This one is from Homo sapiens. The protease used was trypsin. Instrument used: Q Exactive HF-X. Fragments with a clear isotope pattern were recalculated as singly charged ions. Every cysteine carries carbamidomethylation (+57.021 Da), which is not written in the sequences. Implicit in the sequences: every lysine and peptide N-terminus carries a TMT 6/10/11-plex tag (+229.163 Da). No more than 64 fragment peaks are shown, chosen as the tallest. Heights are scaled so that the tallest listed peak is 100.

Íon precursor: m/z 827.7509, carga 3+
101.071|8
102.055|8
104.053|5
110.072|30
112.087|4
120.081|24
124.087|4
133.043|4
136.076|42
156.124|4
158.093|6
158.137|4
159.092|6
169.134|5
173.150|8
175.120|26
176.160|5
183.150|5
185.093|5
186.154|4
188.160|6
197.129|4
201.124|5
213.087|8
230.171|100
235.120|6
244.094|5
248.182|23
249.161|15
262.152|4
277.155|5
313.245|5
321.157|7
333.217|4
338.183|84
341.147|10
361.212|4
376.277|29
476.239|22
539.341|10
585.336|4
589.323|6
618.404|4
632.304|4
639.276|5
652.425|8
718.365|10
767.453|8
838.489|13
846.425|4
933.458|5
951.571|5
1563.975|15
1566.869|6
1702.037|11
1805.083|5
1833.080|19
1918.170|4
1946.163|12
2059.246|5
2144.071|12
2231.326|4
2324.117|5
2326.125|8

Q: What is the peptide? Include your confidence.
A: MDIEQSLYKFEGEDYR
Match confidence: 99%
Also possible: -

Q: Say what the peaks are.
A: {"230.171": "intact tag", "338.183": "y2+", "136.076": "imm(Y)", "175.120": "y1+", "120.081": "imm(F)", "476.239": "b2+", "2144.071": "b14+", "718.365": "b4+", "102.055": "imm(E)", "101.071": "imm(Q)", "321.157": "y2-NH3+", "589.323": "b3+", "1566.869": "b9+", "158.093": "y1-NH3+", "933.458": "b6+", "639.276": "y5+", "104.053": "imm(M)", "361.212": "b1+", "333.217": "a1+", "846.425": "b5+", "112.087": "imm(R-NH3)"}

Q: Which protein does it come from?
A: SWI/SNF-related matrix-associated actin-dependent regulator of chromatin subfamily A member 1 (SMARCA1, P28370), residues 708 to 723.

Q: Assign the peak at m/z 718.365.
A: The peak at m/z 718.365 is assigned to b4+, which represents the first 4 residues (MDIE), charge 1+.

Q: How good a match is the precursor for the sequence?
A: Theory gives m/z 827.7506; the error is then +0.4 ppm.